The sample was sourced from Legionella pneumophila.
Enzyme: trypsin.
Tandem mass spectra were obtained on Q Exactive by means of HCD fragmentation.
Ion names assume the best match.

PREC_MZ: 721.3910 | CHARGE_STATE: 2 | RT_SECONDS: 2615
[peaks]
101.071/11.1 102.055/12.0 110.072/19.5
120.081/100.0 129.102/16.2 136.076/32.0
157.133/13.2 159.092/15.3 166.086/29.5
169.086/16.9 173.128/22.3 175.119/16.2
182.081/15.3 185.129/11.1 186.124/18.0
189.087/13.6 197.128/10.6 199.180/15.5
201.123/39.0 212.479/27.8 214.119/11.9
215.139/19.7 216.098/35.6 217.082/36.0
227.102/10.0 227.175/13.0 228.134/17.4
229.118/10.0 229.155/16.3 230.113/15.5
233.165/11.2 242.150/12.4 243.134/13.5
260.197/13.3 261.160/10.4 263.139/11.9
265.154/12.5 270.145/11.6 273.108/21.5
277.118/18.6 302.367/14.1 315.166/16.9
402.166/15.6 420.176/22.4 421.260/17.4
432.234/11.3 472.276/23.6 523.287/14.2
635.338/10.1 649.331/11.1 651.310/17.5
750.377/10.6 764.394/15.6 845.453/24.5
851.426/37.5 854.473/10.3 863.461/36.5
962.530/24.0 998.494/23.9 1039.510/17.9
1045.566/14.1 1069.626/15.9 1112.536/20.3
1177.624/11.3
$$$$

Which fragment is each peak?
y1 at 166.09, y2 at 265.15, b2 at 201.12, b6 at 649.33, b7 at 750.38, b8 at 863.46, b8^2 at 432.23, b9 at 962.53, b11 at 1177.62, b8-18 at 845.45, b10-18 at 1045.57, b10-18^2 at 523.29, a2 at 173.13, internal-VTN at 315.17, immonium H at 110.07, immonium F at 120.08

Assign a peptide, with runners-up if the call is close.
{"SLPHDVTLVTNVF": "99%"}

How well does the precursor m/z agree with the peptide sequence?
The deviation from the calculated m/z of 721.3879 is +4.3 ppm.

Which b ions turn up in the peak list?
b2, b6, b7, b8, b9 and b11.

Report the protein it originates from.
Chemiosmotic efflux system protein A-like protein (lpg1029, Q5ZWQ6), residues 311 to 323.

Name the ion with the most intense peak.
The identity of the m/z 120.081 peak is immonium F: the immonium ion of phenylalanine.